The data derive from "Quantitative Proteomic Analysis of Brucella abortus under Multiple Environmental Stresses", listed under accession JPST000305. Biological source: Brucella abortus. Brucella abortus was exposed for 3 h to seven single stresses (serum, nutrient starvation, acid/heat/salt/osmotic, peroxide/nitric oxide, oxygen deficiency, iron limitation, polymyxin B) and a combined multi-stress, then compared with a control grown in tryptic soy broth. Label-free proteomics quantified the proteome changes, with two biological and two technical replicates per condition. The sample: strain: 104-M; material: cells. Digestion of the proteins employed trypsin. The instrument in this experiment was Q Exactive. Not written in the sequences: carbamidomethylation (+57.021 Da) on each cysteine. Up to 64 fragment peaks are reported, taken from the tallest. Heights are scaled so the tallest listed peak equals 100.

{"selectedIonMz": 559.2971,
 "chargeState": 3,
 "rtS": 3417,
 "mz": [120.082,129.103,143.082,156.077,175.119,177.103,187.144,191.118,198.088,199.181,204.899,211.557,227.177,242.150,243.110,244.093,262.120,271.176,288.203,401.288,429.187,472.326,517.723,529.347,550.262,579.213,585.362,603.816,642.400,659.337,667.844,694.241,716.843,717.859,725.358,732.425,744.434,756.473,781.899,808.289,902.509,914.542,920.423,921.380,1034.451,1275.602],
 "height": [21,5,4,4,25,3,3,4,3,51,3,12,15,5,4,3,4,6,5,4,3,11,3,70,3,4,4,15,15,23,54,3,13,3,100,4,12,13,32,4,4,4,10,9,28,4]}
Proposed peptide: LLDQGQAGDNIGALIR with a sodium ion in place of a proton (+21.982 Da); the site is not settled
Estimated probability: 90%
Alternative assignments: none found
Protein's organism: Brucella abortus
Fragment assignments: 175.119 [y1] | 199.181 [a2] | 227.177 [b2] | 242.150 [internal IGA] | 244.093 [internal DQ] | 271.176 [y2-NH3] | 288.203 [y2] | 401.288 [y3] | 472.326 [y4] | 529.347 [y5] | 603.816 [y12(2+)] | 659.337 [y13-NH3(2+)] | 667.844 [y13(2+)] | 716.843 [y14-NH3(2+)] | 725.358 [y14(2+)] | 756.473 [y7] | 781.899 [y15(2+)] | 920.423 [b9] | 1034.451 [b10] | 1275.602 [b13]